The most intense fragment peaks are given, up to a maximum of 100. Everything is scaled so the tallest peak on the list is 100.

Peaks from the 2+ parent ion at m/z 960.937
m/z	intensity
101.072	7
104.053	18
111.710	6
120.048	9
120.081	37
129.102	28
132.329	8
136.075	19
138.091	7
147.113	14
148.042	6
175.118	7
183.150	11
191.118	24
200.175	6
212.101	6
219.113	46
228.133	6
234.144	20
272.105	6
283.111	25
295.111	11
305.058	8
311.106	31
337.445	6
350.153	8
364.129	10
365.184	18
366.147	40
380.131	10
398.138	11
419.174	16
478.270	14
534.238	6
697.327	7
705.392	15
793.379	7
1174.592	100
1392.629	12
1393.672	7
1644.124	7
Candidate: AFMYSM(ox)PDAWNLLMSK, moderate / AFM(ox)YSMPDAWNLLMSK, very weak
Organism: Bacillus subtilis | Neutral mass: 1919.859 Da
Assignments (top candidate):
M immonium: 104.053
F immonium: 120.081
y1-H2O: 129.102
Y immonium: 136.075
y1: 147.113
a2: 191.118
b2: 219.113
internal NL: 228.133
y2: 234.144
internal MY: 295.111
b3: 350.153
y3: 365.184
internal YSM(ox): 398.138
y4: 478.270
internal PDAWNL: 697.327
y6: 705.392
y10: 1174.592

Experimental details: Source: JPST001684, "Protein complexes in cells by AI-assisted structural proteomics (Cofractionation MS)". Sampled organism(s): Bacillus subtilis subsp. subtilis str. 168. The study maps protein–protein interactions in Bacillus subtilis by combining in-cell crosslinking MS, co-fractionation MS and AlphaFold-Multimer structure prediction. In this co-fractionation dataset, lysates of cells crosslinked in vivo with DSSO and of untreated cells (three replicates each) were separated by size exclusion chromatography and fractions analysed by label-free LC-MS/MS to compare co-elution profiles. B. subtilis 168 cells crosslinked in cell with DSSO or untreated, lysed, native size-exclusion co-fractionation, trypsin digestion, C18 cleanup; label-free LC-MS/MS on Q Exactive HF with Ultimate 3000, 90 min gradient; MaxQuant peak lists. Conditions of this sample: strain: 168. Proteins were digested with trypsin.